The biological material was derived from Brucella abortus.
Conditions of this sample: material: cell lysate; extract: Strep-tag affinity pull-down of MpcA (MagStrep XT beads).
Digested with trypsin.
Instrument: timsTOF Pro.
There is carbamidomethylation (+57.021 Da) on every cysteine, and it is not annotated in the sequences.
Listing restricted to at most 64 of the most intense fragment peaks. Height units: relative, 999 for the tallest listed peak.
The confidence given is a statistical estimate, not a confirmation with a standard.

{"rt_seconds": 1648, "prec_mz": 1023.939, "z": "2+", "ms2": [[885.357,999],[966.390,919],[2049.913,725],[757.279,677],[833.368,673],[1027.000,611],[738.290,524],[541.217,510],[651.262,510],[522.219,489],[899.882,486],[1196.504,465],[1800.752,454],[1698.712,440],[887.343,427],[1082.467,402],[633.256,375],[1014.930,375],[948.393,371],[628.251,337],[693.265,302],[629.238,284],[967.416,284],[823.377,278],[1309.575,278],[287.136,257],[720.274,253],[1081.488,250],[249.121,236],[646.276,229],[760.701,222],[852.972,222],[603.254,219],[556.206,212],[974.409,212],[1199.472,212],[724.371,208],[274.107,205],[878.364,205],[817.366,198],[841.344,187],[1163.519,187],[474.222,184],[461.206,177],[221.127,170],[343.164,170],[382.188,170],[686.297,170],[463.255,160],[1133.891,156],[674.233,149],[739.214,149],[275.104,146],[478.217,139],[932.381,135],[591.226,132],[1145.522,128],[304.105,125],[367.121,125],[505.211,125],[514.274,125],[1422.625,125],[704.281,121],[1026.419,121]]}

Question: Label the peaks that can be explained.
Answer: 541.22: y(4), 628.25: y(5) +S, 757.28: y(6) +E, 885.36: y(7) +Q, 1196.50: y(10) +DPV, 1309.58: y(11) +I, 899.88: y(16)^2+, 249.12: b(2) +TF, 522.22: b(5) +TGD, 651.26: b(6) +E, 738.29: b(7) +S, 966.39: b(9) +ID, 646.28: y(11)-18^2+, 633.26: b(6)-18, 720.27: b(7)-18, 833.37: b(8)-18, 948.39: b(9)-18, 221.13: a(2), 1014.93: precursor-18^2+

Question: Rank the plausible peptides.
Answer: TFTGDESIDPVQESCSM[Oxidation]K
Confidence in the match: 0.99

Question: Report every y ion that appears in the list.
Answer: y4, y5, y6, y7, y10, y11 and y16.

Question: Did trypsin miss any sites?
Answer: No.

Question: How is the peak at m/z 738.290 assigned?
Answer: m/z 738.290 is assigned as b(7), that is, the first 7 residues (TFTGDES), charge 1+.